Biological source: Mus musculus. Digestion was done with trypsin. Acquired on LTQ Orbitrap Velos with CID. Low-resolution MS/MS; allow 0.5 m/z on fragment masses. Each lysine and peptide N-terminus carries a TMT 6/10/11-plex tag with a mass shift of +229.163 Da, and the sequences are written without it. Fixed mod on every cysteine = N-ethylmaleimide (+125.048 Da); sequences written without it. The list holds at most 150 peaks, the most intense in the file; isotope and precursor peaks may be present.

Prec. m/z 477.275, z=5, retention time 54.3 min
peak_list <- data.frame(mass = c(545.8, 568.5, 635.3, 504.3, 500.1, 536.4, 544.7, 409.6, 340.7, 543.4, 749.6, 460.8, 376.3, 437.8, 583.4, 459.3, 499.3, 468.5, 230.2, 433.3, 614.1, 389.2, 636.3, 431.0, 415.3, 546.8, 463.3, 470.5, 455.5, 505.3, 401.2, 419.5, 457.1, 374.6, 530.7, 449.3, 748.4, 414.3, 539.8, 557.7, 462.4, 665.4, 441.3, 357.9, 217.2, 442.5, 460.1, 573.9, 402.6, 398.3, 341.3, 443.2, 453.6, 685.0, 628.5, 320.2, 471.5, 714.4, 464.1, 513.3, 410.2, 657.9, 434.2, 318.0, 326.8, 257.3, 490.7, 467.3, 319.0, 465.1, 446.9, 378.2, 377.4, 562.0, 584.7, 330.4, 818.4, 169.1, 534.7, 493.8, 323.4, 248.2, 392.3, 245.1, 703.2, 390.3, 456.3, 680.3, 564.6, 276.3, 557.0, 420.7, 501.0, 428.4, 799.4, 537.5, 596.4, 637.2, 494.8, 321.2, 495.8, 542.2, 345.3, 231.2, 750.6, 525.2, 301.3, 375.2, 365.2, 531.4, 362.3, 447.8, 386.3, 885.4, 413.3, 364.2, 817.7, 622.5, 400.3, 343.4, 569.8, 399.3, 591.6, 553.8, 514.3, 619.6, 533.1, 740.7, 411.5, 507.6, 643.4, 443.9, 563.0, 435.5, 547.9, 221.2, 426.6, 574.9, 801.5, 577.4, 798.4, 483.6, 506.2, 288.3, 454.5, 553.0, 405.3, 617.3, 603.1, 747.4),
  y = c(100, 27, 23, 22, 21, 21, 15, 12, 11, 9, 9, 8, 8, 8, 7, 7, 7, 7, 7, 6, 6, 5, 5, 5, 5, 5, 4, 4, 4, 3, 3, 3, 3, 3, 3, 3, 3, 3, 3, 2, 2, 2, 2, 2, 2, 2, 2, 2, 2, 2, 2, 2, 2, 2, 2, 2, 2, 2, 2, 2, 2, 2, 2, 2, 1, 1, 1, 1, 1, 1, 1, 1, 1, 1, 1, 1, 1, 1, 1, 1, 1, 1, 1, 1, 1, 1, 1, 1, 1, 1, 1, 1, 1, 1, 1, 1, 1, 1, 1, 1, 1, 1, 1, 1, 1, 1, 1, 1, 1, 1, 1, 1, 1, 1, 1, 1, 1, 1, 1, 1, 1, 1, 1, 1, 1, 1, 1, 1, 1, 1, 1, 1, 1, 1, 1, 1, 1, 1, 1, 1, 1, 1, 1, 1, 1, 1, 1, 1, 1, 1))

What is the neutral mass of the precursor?
With 1.00728 as the proton mass, (m/z − 1.00728) × 5 = 2381.339 Da.

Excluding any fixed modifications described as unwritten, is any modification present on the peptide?
No modifications to list.

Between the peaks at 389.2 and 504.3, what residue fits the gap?
The separation is 115.1, consistent with aspartate (D) at residue mass 115.0.

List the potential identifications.
1) ALEHAFKLEHIMDLTR (99%)

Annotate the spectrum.
545.8 [b10(3+)], 568.5 [y12(3+)], 635.3 [y5], 504.3 [y4], 500.1 [b9(3+)], 544.7 [y11(3+)], 340.7 [b4(2+)], 543.4 [b3], 749.6 [b9(2+)], 389.2 [y3], 636.3 [y5 iso1], 505.3 [y4 iso1], 748.4 [y6], 414.3 [b2], 390.3 [y3 iso1]

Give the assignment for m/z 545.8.
m/z 545.8 is assigned as b10(3+), that is, the first 10 residues (ALEHAFKLEH), charge 3+.

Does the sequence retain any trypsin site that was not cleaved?
1 missed: after K7.

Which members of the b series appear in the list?
b2, b3, b4, b9 and b10.